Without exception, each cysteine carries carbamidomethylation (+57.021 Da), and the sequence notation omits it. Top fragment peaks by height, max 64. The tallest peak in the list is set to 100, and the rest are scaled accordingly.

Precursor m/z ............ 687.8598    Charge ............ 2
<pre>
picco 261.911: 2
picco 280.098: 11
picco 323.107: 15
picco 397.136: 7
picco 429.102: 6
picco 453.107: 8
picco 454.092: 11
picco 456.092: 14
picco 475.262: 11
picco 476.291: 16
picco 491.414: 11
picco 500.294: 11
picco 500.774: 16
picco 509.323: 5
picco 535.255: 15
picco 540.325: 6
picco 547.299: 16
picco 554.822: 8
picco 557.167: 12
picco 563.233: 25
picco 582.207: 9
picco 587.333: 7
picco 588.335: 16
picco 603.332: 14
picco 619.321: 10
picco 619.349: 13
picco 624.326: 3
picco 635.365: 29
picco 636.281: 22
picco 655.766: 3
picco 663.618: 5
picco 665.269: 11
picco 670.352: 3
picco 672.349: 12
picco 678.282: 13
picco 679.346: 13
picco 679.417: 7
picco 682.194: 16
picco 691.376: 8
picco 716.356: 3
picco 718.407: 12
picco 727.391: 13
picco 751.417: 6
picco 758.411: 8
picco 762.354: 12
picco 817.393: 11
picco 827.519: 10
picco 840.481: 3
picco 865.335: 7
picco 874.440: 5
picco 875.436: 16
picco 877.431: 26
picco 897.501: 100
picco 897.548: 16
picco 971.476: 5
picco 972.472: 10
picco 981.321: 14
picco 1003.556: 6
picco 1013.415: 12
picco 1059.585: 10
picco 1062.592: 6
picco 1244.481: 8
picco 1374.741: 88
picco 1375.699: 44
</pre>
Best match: SNLYGIGEHTKR
Confidence: 0.99
PTMs: none; Formula: C59H95N19O19; Calculated mass: 1373.7052 Da; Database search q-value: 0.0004; Residues the ladder does not order: S1-N2, L3-Y4, G7-H9, T10-R12
Fragment ions: 727.391 = y6, 840.481 = y7 +I, 897.501 = y8 +G, 587.333 = y10(2+) +LY, 535.255 = b5, 971.476 = b9, 817.393 = b8-NH3, 679.346 = prec-NH3(2+)

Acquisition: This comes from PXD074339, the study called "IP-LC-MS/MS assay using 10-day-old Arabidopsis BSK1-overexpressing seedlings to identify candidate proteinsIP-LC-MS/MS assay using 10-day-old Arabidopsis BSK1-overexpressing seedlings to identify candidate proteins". The analysed material came from Arabidopsis thaliana. Protease: trypsin. Instrument: timsTOF Pro (fragmentation by CID).